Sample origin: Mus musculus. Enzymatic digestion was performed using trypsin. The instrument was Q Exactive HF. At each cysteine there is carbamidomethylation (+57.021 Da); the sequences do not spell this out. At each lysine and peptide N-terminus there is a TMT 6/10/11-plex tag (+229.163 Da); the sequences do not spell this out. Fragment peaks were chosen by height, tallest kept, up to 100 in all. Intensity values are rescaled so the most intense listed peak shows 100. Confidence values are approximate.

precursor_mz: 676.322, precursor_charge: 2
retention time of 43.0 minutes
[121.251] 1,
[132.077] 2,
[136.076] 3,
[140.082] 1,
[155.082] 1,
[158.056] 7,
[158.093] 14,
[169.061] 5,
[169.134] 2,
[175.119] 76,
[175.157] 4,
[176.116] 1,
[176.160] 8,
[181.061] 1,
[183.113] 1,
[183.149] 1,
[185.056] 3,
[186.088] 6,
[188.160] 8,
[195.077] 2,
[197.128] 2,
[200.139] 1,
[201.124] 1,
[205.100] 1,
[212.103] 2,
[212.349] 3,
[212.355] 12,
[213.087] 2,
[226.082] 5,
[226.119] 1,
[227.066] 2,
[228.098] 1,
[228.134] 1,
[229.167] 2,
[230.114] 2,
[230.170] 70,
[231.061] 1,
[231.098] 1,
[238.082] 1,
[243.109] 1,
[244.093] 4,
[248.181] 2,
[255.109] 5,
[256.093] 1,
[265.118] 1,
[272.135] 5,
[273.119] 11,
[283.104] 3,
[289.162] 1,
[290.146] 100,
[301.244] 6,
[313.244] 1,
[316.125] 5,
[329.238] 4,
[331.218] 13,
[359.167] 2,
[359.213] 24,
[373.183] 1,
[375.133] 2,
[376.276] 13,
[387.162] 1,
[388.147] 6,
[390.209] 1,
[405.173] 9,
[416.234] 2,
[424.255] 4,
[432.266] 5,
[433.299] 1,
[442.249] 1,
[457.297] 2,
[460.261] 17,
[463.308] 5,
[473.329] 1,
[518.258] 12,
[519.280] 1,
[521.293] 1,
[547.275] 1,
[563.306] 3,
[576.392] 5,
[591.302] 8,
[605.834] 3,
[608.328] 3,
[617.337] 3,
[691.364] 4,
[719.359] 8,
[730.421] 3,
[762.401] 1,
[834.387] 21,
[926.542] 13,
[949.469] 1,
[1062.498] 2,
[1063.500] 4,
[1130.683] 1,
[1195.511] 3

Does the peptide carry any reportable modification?
Yes, report deamidation on N7.

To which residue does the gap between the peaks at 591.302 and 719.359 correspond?
The gap equals 128.057 and corresponds to glutamine (Q), which has a residue mass of 128.059.

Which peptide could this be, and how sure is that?
1. ETMQDLN(deam)DR (very strong, 99%)

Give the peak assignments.
y2+ 290.15, y1+ 175.12, whole tag 230.17, b1+ 359.21, b5+ 834.39, b2+ 460.26, y1-NH3+ 158.09, a1+ 331.22, y4+ 518.26, y2-NH3+ 273.12, y3+ 405.17, b4+ 719.36, b3+ 591.30, y3-NH3+ 388.15, y2-H2O+ 272.14, a2+ 432.27, a4+ 691.36, internal-QD 244.09, a3+ 563.31, b7+ 1062.50, internal-MQD 375.13, internal-N(deam)D 231.06, b2-H2O+ 442.25, y3-H2O+ 387.16

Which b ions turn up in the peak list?
b1, b2, b3, b4, b5 and b7.

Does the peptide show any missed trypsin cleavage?
Count: 0.

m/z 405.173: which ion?
The annotation at m/z 405.173 is y3+, which stands for the last 3 residues (NDR), charge 1+.